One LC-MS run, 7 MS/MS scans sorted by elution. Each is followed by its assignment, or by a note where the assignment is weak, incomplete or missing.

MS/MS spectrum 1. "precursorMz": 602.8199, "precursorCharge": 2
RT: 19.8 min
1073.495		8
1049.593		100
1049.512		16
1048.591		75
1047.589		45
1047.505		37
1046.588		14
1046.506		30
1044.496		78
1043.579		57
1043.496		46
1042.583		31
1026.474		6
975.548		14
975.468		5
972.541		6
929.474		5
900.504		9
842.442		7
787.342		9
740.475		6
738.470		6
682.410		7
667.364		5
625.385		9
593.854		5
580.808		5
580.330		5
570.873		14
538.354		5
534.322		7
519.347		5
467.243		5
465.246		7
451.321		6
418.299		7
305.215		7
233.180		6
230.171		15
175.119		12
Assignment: [TMTpro]-LTYC[Carbamidomethyl]STR 85%
Fragment annotation: 175.119 = y1 | 787.342 = y6 | 418.299 = b1 | 519.347 = b2 | 682.410 = b3 | 842.442 = b4 | 929.474 = b5 | 305.215 = cleaved tag

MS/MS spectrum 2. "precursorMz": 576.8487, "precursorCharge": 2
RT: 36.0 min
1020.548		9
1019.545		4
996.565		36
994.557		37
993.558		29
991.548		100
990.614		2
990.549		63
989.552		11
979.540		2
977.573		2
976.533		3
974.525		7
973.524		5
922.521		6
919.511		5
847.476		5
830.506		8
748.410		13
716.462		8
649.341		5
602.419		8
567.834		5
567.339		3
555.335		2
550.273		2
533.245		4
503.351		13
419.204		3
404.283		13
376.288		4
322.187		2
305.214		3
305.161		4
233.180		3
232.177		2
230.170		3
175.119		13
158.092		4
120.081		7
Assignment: [TMTpro]-VVVNNFR picked at isotope +1 99%
Fragment annotation: 175.119 = y1 | 322.187 = y2 | 550.273 = y4 | 649.341 = y5 | 748.410 = y6 | 404.283 = b1 | 503.351 = b2 | 602.419 = b3 | 716.462 = b4 | 830.506 = b5 | 977.573 = b6 | 158.092 = y1-NH3 | 305.161 = y2-NH3 | 419.204 = y3-NH3 | 533.245 = y4-NH3 | 376.288 = a1 | 567.339 = precursor-H2O(2+) | 567.834 = precursor-NH3(2+) | 120.081 = F immonium | 305.214 = cleaved tag

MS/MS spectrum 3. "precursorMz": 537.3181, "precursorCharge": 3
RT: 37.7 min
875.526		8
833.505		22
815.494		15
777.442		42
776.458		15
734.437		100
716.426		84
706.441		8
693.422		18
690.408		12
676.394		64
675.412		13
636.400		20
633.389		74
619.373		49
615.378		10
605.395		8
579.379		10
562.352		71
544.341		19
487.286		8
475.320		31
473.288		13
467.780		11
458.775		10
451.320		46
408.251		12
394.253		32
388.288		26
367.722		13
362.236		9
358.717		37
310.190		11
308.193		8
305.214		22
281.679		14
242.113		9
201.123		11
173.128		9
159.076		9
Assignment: unknown

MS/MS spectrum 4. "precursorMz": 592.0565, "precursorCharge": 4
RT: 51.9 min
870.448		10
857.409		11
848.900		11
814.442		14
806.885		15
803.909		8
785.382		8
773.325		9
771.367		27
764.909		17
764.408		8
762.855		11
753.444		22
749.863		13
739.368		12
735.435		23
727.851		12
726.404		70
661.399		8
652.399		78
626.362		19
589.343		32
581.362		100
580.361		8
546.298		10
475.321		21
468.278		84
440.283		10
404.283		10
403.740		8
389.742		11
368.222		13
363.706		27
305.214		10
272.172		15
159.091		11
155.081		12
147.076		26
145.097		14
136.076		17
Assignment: [TMTpro]-YLATASTM[Oxidation]DHAR[Deamidated]HGFLPR 90%
Fragment annotation: 272.172 = y2 | 589.343 = y5 | 726.404 = y6 | 363.706 = y6(2+) | 546.298 = y9(2+) | 727.851 = y12(2+) | 771.367 = y13(2+) | 806.885 = y14(2+) | 857.409 = y15(2+) | 468.278 = b1 | 581.362 = b2 | 652.399 = b3 | 753.444 = b4 | 739.368 = y13-CH4SO(2+) | 762.855 = y13-NH3(2+) | 848.900 = y15-NH3(2+) | 735.435 = b4-H2O | 440.283 = a1 | 136.076 = Y immonium | 305.214 = cleaved tag

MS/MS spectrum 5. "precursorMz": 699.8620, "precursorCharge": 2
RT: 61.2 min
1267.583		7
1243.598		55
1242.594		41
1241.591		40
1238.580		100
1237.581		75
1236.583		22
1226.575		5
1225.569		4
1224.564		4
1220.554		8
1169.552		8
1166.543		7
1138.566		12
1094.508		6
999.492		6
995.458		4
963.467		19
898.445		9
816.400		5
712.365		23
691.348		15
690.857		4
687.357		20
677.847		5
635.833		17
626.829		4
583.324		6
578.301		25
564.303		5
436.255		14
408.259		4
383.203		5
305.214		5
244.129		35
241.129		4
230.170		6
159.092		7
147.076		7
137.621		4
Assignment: [TMTpro]-MFEWTRPQ 99%
Fragment annotation: 147.076 = y1 | 244.129 = y2 | 687.357 = y5 | 816.400 = y6 | 963.467 = y7 | 436.255 = b1 | 583.324 = b2 | 712.365 = b3 | 898.445 = b4 | 999.492 = b5 | 578.301 = b6(2+) | 626.829 = b7(2+) | 383.203 = y3-NH3 | 1138.566 = b6-NH3 | 408.259 = a1 | 690.857 = precursor-H2O(2+) | 691.348 = precursor-NH3(2+) | 159.092 = W immonium | 305.214 = cleaved tag

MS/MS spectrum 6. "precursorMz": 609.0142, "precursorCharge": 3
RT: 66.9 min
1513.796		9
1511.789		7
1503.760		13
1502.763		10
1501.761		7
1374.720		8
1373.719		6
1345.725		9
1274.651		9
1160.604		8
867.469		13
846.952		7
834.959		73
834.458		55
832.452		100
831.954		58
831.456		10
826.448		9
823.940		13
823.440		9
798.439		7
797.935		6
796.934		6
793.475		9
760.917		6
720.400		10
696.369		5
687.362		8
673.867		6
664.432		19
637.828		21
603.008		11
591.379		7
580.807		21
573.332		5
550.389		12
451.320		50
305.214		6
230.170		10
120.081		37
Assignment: [TMTpro]-REFFFENVK[TMTpro] picked at isotope +1 95%
Fragment annotation: 451.320 = y1 | 550.389 = y2 | 664.432 = y3 | 793.475 = y4 | 1160.604 = b6 | 580.807 = b6(2+) | 1274.651 = b7 | 637.828 = b7(2+) | 1373.719 = b8 | 687.362 = b8(2+) | 573.332 = b2-NH3 | 720.400 = b3-NH3 | 867.469 = b4-NH3 | 1345.725 = a8 | 603.008 = precursor-NH3(3+) | 120.081 = F immonium | 305.214 = cleaved tag | 1374.720 = b8 M+1

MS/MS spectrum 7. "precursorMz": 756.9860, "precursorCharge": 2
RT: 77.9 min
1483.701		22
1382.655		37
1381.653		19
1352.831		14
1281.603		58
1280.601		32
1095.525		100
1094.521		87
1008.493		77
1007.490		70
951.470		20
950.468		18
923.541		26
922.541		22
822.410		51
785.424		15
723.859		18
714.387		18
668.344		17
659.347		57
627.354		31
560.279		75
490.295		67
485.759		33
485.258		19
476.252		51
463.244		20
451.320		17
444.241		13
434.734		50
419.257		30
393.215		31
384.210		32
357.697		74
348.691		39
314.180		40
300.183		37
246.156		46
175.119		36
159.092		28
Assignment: none found

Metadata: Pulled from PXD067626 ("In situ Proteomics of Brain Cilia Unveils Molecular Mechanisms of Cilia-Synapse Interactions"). This sample is of Mus musculus origin. Sample conditions: extract: streptavidin-enriched biotinylated proteins; fraction: fraction 9. Enzyme used for proteolysis: trypsin. The fragments were produced by HCD.